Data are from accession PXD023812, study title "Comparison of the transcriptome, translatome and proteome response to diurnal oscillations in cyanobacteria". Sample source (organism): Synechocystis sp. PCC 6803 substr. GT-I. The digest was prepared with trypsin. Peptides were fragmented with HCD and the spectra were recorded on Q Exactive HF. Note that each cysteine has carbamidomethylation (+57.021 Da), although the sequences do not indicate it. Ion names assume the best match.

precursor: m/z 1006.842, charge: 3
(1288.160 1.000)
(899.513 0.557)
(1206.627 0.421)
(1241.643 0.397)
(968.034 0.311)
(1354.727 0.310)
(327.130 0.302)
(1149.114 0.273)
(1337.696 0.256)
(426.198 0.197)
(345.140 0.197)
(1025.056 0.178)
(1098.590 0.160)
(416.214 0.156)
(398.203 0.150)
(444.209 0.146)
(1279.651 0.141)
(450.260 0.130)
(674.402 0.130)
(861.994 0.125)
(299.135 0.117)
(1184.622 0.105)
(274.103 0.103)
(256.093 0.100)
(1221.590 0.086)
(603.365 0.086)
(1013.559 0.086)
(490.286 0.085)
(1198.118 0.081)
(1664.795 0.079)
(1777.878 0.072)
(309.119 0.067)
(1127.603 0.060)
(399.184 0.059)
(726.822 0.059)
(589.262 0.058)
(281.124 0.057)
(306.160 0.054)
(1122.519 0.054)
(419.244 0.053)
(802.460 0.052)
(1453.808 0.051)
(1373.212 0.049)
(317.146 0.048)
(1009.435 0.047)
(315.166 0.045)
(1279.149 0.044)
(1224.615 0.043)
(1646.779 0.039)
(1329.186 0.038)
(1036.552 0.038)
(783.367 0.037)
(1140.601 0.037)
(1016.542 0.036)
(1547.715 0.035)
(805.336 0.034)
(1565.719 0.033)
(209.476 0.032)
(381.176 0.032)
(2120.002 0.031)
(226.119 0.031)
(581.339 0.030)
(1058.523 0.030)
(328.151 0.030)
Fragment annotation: y2+ +MR (306.160), y3+ +L (419.244), y4+ +A (490.286), y5+ +L (603.365), y6+ +A (674.402), y7+ +Q (802.460), y8+ +P (899.513), y8++ (450.260), y9+ +N (1013.559), y10+ +N (1127.603), y11+ +G (1184.622), y12+ +G (1241.643), y13+ +L (1354.727), y14+ +V (1453.808), y16++ +RI (861.994), y18++ +PD (968.034), y19++ +N (1025.056), y20++ +F (1098.590), y21++ +T (1149.114), y22++ +D (1206.627), y23++ +Y (1288.160), y24++ +V (1337.696), y25++ +A (1373.212), b3+ +EGS (274.103), b4+ +A (345.140), b5+ +V (444.209), b13++ (726.822), b14+ +I (1565.719), b14++ (783.367), b15+ +V (1664.795), b16+ +L (1777.878), b20+ (2120.002), y12-NH3+ (1224.615), y19-NH3++ (1016.542), y21-NH3++ (1140.601), y22-NH3++ (1198.118), y23-H2O++ (1279.149), y23-NH3++ (1279.651), y24-NH3++ (1329.186), b3-H2O+ (256.093), b4-H2O+ (327.130), b5-H2O+ (426.198), b6-H2O+ (589.262), b8-H2O+ (805.336), b14-H2O+ (1547.715), b15-H2O+ (1646.779), a4+ (317.146), a5+ (416.214), internal PQ (226.119), internal GSAV (315.166), internal PDRIV (581.339)
Best candidate: EGSAVYDTFNPDRIVLGGNNPQALALMR
Match confidence: confident, 99%
Modifications: none; Chemical formula: C131H208N38O42S; Explained intensity: 90%; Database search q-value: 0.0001; Species: Synechocystis sp.